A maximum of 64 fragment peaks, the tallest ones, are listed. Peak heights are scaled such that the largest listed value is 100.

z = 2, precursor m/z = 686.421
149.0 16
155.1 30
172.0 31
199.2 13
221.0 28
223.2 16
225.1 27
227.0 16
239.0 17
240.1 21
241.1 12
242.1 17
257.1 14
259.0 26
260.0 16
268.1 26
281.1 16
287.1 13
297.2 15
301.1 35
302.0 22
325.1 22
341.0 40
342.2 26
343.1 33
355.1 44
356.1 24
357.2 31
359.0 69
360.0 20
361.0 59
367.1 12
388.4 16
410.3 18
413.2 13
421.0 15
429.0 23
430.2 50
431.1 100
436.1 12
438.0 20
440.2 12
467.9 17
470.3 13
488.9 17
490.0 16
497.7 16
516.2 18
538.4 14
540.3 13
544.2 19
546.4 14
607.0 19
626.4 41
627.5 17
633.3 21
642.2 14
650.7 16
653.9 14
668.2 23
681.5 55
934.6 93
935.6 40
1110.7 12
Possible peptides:
1. GLPGLPGVPGLLGPK | fairly high
Mods: none
Theoretical neutral mass: 1370.8286 Da
Intensity explained: 25%
Bonds covered: 5 of 14
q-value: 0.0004
Protein match: Collagen alpha-1(VIII) chain (Col8a1, Q00780)
Protein positions: 469-483
Species: Mus musculus
Observed mass: 1370.827 Da
Order taken from the database: G1-P3, P6-V8, P9-L12, G13-K15
Explained peaks: 227.0 = y2-17, 240.1 = a3, 268.1 = b3, 297.2 = a4, 301.1 = y3, 325.1 = b4, 341.0 = y7^2, 410.3 = a5, 467.9 = y10^2, 681.5 = y7, 934.6 = y10, 935.6 = y10 iso1, 1110.7 = b13-18

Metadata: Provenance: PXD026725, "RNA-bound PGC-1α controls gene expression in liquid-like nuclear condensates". The sample originates from Mus musculus. Proteins were proteolysed with trypsin. Fragments were measured at unit resolution, so match them within 0.5 m/z.